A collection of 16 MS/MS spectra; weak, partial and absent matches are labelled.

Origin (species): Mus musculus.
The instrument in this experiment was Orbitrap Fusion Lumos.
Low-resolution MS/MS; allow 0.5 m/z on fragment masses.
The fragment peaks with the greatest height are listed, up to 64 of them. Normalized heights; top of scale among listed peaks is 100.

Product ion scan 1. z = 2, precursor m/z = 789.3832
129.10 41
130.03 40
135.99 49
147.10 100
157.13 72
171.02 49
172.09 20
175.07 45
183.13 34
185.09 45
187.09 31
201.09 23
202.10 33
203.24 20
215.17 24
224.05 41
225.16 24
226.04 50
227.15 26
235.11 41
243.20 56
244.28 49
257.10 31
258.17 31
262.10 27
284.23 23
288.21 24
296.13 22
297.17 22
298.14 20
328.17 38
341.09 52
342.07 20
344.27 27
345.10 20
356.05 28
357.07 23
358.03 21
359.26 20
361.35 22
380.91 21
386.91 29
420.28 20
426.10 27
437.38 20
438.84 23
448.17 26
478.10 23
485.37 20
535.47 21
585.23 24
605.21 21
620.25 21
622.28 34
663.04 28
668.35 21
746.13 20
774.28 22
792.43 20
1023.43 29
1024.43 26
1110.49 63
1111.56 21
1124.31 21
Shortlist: unknown

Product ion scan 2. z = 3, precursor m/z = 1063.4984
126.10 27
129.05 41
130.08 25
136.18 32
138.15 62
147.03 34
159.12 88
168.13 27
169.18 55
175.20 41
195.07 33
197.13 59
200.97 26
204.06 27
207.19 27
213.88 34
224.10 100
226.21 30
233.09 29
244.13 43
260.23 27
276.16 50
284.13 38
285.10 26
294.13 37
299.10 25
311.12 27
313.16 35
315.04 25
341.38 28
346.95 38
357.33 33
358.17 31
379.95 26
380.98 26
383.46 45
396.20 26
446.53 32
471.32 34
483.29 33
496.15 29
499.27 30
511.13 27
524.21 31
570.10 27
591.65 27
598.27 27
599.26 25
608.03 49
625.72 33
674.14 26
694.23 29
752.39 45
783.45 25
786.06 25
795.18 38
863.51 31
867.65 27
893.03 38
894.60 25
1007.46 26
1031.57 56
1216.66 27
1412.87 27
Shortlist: none found

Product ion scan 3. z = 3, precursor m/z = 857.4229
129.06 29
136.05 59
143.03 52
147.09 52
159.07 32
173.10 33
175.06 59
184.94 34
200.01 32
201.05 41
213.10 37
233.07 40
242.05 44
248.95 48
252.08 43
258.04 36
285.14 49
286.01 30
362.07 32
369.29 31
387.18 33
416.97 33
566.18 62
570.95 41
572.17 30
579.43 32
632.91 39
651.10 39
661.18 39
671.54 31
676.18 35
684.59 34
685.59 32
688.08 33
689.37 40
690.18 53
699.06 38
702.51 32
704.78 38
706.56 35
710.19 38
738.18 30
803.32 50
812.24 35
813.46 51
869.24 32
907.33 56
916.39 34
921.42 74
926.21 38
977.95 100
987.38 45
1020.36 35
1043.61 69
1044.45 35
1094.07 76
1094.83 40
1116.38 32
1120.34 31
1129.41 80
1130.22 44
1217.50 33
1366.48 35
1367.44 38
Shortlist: unassigned

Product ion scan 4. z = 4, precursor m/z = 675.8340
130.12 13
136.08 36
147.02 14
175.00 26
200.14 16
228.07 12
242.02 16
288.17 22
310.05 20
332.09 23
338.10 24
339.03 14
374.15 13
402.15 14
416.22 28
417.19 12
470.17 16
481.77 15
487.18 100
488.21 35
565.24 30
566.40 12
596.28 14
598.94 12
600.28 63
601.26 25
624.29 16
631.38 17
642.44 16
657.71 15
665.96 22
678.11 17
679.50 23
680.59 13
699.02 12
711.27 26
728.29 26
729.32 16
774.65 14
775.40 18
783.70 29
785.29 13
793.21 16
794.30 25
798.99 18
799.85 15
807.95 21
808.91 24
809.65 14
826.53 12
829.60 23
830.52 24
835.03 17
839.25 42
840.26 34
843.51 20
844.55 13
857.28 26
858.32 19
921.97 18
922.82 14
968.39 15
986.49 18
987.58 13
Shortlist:
  (ac)-ELS(ph)HDKLLGLEY(ph)LEKEIAQLR isolated at M+1: 98%
Elemental formula: C114H189N29O42P2; Cleavages seen: 9 of 20
Peak annotations: 175.00 y1 | 288.17 y2 | 416.22 y3 | 470.17 y4-NH3 | 487.18 y4 | 488.21 y4 M+1 | 600.28 y5 | 601.26 y5 M+1 | 679.50 b11++ | 729.32 y6 | 857.28 b13++ or y7 | 921.97 b14++ | 986.49 y8 | 987.58 y8 M+1

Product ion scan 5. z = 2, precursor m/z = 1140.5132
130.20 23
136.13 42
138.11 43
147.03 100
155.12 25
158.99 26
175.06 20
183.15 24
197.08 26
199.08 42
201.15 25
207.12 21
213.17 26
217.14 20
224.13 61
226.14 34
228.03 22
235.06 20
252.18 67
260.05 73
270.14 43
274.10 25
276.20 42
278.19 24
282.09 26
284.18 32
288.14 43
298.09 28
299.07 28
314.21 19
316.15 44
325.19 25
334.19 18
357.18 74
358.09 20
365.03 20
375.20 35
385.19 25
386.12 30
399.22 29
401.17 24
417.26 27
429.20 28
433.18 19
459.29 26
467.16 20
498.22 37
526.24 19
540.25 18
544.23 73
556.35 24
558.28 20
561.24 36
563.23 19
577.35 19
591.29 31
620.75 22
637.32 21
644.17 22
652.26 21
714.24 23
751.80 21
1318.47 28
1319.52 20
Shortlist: no reliable match

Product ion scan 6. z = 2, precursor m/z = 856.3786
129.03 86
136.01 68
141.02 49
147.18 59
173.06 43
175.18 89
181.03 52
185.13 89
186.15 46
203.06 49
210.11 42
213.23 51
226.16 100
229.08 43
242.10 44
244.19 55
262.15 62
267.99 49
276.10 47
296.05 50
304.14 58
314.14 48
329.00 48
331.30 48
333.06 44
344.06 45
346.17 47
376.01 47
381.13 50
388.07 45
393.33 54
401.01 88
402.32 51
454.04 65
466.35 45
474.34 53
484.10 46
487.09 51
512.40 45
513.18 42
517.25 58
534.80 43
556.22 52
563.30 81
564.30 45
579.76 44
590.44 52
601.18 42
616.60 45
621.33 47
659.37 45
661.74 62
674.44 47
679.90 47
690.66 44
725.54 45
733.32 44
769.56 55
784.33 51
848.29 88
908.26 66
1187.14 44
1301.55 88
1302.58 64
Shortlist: no confident match

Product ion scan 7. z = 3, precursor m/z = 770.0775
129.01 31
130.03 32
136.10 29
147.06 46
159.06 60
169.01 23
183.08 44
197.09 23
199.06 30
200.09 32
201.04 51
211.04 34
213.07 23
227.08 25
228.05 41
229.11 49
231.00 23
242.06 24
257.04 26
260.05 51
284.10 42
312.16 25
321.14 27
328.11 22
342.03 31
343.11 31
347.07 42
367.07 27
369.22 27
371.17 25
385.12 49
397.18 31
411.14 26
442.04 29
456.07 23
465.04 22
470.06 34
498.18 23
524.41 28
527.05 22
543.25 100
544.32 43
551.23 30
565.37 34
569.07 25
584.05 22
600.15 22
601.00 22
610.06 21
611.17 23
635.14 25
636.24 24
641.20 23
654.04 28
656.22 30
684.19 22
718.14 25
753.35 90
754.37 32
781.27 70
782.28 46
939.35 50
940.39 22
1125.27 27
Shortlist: none found

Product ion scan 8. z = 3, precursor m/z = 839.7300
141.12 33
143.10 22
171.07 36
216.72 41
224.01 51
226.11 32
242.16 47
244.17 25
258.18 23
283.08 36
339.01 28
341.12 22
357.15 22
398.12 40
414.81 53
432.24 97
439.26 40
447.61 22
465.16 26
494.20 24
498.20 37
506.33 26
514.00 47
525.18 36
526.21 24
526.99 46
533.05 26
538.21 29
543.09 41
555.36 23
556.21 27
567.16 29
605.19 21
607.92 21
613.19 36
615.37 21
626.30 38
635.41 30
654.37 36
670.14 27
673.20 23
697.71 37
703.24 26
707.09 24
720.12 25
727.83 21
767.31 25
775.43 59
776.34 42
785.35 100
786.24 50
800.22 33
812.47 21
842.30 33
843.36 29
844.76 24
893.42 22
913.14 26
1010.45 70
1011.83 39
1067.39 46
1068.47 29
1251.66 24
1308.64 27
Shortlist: none found

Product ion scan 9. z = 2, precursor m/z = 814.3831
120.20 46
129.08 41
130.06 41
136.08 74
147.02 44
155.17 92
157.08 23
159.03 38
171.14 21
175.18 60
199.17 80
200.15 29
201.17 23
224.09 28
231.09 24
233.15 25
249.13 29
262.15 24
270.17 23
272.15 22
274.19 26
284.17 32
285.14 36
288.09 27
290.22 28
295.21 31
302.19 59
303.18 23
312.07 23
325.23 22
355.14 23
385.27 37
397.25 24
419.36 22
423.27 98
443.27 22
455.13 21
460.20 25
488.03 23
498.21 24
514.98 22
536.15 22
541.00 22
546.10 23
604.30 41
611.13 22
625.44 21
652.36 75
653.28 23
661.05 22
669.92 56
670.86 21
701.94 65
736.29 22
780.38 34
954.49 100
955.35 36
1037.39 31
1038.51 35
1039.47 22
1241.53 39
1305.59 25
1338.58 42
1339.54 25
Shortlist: unidentified

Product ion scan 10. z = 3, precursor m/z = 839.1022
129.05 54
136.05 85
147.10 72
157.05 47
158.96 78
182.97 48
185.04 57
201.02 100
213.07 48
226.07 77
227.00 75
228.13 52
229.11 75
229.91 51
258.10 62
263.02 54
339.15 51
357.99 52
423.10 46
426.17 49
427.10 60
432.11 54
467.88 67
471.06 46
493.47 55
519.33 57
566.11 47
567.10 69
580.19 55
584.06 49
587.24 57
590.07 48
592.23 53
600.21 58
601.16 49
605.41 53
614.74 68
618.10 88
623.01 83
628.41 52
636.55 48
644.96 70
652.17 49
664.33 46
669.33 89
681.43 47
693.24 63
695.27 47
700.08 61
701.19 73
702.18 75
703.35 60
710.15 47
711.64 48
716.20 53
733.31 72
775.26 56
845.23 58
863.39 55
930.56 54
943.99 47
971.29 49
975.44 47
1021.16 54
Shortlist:
  RVLEFAM(ox)LHNYSAVVLGT(ph)TAVK: 15%
  RVLEFAM(ox)LHNYSAVVLGTT(ph)AVK: 10%
  RVLEFAM(ox)LHNY(ph)SAVVLGTTAVK: 10%
  RVLEFAM(ox)LHNYS(ph)AVVLGTTAVK: 5%
The fragments leave the site open.
Peak annotations (first sequence): 136.05 imm Y | 147.10 y1 | 644.96 y12++ | 702.18 y13++ | 775.26 b13++ | 863.39 b7 | 930.56 b16++

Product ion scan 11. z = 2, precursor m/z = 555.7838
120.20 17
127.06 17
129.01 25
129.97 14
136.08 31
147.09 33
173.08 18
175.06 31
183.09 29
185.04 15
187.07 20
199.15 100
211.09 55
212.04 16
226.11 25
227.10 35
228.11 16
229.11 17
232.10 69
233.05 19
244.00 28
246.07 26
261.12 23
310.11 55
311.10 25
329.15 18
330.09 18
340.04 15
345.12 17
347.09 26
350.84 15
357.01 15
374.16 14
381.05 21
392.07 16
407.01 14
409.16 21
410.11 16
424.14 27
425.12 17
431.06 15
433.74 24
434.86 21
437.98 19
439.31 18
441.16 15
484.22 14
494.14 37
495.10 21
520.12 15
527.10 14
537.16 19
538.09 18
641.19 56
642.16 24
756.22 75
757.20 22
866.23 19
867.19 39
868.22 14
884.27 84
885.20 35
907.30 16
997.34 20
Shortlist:
  ILTAALT(ph)CPK: 80%
  ILT(ph)AALTCPK: 20%
The fragments leave the site open.
Peak annotations (first sequence): 129.01 y1-H2O | 147.09 y1 | 199.15 a2 | 226.11 y2-H2O | 227.10 b2 | 244.00 y2 | 310.11 b3-H2O | 329.15 y3-H2O | 330.09 y3-NH3 | 347.09 y3 | 392.07 y7++ | 641.19 y5 | 642.16 y5 M+1 | 867.19 b8 | 868.22 b8 M+1 | 884.27 y8 | 885.20 y8 M+1 | 997.34 y9

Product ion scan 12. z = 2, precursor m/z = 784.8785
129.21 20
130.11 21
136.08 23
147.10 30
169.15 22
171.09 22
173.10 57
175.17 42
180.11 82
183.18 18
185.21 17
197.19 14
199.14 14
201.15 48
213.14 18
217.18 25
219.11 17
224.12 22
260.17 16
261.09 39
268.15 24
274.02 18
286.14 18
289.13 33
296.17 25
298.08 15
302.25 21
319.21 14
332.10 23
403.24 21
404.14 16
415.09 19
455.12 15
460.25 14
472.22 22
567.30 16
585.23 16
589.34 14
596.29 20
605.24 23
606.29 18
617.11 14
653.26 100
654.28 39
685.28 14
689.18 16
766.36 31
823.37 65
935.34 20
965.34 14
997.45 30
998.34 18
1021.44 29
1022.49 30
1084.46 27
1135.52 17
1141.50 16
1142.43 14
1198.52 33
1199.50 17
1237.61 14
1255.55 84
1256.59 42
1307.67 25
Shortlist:
  GEDGWQAGLVVT(ph)VR isolated at M+2: 85%
Elemental formula: C65H104N19O24P; Cleavages seen: 6 of 13
Peak annotations: 175.17 y1 | 274.02 a3 | 455.12 y3 | 653.26 y5 | 654.28 y5 M+1 | 766.36 y6 | 823.37 y7 | 1022.49 y9 | 1084.46 a11

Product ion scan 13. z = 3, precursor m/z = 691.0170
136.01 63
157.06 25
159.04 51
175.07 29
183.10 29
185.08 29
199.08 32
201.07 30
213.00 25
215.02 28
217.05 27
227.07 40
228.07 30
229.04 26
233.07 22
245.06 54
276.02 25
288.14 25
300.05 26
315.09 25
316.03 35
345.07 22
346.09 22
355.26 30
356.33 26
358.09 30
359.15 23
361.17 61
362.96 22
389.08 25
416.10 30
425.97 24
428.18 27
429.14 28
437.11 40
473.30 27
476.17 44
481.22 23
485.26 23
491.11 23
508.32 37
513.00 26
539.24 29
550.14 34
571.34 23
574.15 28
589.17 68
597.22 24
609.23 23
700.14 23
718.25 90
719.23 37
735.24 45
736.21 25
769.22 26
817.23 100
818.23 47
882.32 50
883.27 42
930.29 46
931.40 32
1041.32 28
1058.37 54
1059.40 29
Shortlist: none found

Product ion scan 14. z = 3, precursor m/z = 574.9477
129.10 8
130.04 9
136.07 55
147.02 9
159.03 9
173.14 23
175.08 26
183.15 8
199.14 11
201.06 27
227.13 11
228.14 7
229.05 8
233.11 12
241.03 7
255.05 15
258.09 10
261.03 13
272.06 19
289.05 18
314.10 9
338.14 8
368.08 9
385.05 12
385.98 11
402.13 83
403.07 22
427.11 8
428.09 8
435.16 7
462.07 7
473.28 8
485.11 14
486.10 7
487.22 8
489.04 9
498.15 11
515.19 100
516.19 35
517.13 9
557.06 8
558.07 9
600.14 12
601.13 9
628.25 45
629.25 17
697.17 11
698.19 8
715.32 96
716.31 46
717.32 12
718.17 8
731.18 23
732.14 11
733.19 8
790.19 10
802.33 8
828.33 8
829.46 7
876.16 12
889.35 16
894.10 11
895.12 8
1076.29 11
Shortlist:
  QSIGY(ph)LSYLLCLNR: 75%
  QS(ph)IGYLSYLLCLNR: 10%
  QSIGYLS(ph)YLLCLNR: 5%
  QSIGYLSY(ph)LLCLNR: 5%
The fragments leave the site open.
Peak annotations (first sequence): 136.07 imm Y | 175.08 y1 | 272.06 y2-NH3 | 289.05 y2 | 368.08 b4-H2O | 385.05 y3-NH3 | 402.13 y3 | 403.07 y3 M+1 | 487.22 y4-H2O | 600.14 y5-H2O | 731.18 y6 | 732.14 y6 M+1

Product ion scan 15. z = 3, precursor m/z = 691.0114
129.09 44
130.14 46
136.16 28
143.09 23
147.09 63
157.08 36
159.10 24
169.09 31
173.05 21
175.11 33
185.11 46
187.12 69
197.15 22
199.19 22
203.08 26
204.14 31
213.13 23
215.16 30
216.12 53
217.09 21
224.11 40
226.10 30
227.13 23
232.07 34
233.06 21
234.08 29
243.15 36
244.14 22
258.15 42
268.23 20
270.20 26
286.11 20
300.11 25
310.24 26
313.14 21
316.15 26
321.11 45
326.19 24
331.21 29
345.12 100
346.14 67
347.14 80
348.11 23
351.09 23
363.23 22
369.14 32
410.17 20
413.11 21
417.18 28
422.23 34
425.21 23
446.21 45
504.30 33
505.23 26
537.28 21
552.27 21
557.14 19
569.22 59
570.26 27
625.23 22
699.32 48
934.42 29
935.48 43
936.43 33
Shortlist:
  ESTEKDPFQQS(ph)ILNLIK isolated at M+1: 75%
  ESTEKDPFQQS(ph)ILN(deam)LIK: 5%
  WLPS(ph)TSPVTGYRVTTTPK: 5%
Peak annotations (first sequence): 129.09 y1-H2O | 147.09 y1 | 300.11 b3-H2O | 569.22 y9++ | 934.42 b8

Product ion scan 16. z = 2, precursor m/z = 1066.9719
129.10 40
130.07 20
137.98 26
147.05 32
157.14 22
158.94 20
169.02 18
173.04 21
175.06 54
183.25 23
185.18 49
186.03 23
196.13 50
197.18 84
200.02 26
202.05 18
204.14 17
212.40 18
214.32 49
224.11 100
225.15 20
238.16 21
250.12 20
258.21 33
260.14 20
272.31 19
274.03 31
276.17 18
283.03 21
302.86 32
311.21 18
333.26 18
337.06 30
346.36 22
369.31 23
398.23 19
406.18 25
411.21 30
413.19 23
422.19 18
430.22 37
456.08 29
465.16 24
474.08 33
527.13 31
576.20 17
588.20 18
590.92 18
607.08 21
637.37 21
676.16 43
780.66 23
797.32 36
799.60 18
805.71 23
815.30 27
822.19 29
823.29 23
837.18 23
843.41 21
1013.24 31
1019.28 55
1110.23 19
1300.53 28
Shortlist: not identified